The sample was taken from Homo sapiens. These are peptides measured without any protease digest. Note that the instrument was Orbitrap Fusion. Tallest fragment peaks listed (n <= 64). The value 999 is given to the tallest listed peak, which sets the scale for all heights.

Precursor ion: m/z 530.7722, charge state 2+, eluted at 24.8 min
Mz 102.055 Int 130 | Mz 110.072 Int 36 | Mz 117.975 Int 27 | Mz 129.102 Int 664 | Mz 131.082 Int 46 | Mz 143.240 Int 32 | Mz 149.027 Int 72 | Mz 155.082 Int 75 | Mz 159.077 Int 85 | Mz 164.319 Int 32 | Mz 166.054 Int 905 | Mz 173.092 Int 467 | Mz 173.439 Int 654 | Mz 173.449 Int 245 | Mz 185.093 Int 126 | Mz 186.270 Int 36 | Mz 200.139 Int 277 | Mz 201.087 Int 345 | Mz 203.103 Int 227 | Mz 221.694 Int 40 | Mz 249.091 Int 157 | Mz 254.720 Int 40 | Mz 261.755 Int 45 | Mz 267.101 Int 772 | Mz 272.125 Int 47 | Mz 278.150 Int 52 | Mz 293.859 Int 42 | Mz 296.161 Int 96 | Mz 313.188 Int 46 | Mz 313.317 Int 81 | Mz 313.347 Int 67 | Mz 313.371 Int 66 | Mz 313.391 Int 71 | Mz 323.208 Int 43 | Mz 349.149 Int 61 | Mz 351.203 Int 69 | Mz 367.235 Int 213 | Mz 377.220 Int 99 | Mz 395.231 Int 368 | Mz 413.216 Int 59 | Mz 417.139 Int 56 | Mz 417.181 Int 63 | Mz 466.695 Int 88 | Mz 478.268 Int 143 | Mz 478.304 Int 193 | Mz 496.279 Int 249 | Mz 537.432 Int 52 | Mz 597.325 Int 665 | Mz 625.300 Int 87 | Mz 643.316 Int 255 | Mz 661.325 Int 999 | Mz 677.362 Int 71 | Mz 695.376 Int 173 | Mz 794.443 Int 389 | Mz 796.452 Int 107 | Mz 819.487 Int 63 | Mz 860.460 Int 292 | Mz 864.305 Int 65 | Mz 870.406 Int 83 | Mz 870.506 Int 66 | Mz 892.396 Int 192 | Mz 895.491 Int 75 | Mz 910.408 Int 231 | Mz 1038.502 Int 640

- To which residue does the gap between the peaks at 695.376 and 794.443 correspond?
  For a gap of 99.067, the match is valine (V), with residue mass 99.068.

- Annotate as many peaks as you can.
  166.054 [y1 +M[+15.9949]]; 267.101 [y2 +T]; 661.325 [y6]; 860.460 [y8 +AK]; 201.087 [b2 +AE]; 272.125 [b3 +A]; 695.376 [b7]; 794.443 [b8 +V]; 895.491 [b9 +T]; 203.103 [y2-64]; 249.091 [y2-18]; 597.325 [y6-64]; 643.316 [y6-18]; 677.362 [b7-18]; 173.092 [a2]; 200.139 [internal AK]; 278.150 [internal PPT-18]; 296.161 [internal PPT]; 323.208 [internal KPP]; 395.231 [internal PPTV]; 496.279 [internal PPTVT]; 102.055 [immonium E]

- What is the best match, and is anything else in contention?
  AEAKPPTVTM[+15.9949]
Match confidence: 0.99
Could also be: none

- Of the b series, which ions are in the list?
  b2, b3, b7, b8 and b9.

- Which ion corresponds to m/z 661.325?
  The identity of the m/z 661.325 peak is y6: the last 6 residues (PPTVTM), charge 1+.

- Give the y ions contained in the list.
  y1, y2, y6 and y8.